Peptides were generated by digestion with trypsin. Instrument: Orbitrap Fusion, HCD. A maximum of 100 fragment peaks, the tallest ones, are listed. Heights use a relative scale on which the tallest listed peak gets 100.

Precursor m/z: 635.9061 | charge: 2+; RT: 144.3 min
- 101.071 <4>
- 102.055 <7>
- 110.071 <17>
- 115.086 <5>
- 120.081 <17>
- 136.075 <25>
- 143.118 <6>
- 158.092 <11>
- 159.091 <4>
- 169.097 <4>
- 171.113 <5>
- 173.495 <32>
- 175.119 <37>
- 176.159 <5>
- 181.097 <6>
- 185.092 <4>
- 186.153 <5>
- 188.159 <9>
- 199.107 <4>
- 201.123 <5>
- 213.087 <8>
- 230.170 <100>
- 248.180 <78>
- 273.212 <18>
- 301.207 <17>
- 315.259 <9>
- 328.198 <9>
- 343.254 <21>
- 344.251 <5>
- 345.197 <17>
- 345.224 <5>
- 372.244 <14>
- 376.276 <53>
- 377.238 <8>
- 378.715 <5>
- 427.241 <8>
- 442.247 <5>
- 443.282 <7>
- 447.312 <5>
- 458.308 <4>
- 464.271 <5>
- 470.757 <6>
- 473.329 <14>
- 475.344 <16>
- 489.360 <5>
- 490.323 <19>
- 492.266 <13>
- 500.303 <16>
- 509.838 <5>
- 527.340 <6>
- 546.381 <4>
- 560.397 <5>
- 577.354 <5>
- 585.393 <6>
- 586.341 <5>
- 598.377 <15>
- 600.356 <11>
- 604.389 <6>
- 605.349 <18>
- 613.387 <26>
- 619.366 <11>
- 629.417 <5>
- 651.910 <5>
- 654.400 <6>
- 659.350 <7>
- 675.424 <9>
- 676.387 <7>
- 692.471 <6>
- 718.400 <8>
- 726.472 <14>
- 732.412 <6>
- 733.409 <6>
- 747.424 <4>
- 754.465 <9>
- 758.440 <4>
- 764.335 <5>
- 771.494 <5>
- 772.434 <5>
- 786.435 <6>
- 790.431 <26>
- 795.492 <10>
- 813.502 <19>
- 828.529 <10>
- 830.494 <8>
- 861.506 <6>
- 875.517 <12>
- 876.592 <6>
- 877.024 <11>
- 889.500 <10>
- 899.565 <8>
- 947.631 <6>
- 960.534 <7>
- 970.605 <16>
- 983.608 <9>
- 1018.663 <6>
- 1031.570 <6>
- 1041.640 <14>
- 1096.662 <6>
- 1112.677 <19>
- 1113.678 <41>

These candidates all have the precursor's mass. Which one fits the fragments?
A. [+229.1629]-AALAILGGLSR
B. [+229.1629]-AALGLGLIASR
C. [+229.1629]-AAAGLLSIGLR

It is C, [+229.1629]-AAAGLLSIGLR.

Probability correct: 99%
Annotated peaks: 230.170 [tag ion], 175.119 [y1], 613.387 [b5], 813.502 [b7], 273.212 [a1], 301.207 [b1], 970.605 [y10], 500.303 [b4], 726.472 [b6], 372.244 [b2], 158.092 [y1-NH3], 795.492 [b7-H2O], 828.529 [y8], 983.608 [b9], 328.198 [y3-NH3], 899.565 [y9], 443.282 [b3], 585.393 [a5], 344.251 [a2], 345.224 [y3], 458.308 [y4]